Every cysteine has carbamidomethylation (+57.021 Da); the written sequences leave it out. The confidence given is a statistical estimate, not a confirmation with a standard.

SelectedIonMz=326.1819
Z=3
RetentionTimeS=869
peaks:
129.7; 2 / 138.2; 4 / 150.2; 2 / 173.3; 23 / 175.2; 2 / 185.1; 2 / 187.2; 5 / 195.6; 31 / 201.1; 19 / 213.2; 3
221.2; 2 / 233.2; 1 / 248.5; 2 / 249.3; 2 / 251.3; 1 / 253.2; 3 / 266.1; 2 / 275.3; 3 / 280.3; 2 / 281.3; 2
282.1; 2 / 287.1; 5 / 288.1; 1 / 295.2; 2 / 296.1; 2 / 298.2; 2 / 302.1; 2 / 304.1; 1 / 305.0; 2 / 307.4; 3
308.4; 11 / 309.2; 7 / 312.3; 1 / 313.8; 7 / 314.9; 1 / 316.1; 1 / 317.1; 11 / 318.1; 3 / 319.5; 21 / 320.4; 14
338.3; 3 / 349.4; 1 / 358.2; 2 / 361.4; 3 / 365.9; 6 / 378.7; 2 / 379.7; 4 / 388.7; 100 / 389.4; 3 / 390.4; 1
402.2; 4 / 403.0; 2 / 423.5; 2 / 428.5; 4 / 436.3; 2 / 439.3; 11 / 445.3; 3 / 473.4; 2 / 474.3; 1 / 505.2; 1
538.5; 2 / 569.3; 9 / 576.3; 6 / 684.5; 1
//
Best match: SLTVADDKK
P(correct): 99%
Formula: C41H73N11O16
Calculated monoisotopic mass: 975.5237 Da
Share of listed intensity explained: 52%
Backbone bonds with an ion: 7 of 8
Measured neutral mass: 975.524 Da
Order not fixed by the main ion series: none
Annotated peaks: 173.3 a2 | 195.6 y3^2+ | 201.1 b2 or b4^2+ | 253.2 y4^2+ | 275.3 y2 | 338.3 y6^2+ | 388.7 y7^2+ | 445.3 y8^2+ | 569.3 b6-18 | 576.3 y5

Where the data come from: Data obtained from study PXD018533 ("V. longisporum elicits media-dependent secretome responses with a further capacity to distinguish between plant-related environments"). The material is from Verticillium longisporum. The sample: strain: Vl43; material: culture supernatant (exoproteome); medium: simulated xylem medium; time: 4 days in test medium after 4 days pre-culture. The sample was digested using trypsin. Setup: LTQ Orbitrap Velos, CID. Expect fragment mass errors of up to 0.5 m/z.